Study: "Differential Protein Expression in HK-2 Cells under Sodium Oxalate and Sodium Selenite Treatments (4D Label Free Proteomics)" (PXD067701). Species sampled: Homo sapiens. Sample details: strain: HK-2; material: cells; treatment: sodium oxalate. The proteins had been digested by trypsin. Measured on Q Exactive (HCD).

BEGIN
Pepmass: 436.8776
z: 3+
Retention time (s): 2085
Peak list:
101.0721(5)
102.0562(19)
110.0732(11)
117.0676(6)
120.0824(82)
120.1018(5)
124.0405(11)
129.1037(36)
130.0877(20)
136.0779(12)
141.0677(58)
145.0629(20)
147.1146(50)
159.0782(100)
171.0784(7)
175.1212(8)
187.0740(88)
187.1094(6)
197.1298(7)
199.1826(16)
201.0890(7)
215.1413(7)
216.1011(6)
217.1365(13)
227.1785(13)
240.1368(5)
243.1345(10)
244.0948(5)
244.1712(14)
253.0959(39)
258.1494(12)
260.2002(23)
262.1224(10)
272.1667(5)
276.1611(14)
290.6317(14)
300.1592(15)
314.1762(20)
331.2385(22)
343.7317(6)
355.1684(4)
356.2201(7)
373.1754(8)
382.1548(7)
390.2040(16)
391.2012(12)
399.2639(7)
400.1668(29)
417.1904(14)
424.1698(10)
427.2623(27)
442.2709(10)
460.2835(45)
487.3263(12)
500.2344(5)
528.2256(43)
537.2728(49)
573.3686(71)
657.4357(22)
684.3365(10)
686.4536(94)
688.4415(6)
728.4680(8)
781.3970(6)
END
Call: DHFQPFFNEK (0.99)
Molecular formula: C62H81N15O17; Intensity explained: 35%; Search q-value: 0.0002; From protein: Prothrombin (F2, P00735); Position in protein: 321-330; Protein's organism: Bos taurus; Precursor neutral mass: 1307.611 Da; Specificity: one end was not made by the enzyme
Ions assigned:
ion	m/z
immonium Q	101.0721
immonium E	102.0562
immonium H	110.0732
immonium F	120.0824
y1-H2O	129.1037
y1-NH3	130.0877
y1	147.1146
b2	253.0959
y2-H2O	258.1494
y2	276.1611
y3-NH3	373.1754
b3-H2O	382.1548
y3	390.2040
y6^2	391.2012
b3	400.1668
a4	500.2344
b4	528.2256
y4	537.2728
y5	684.3365
y6	781.3970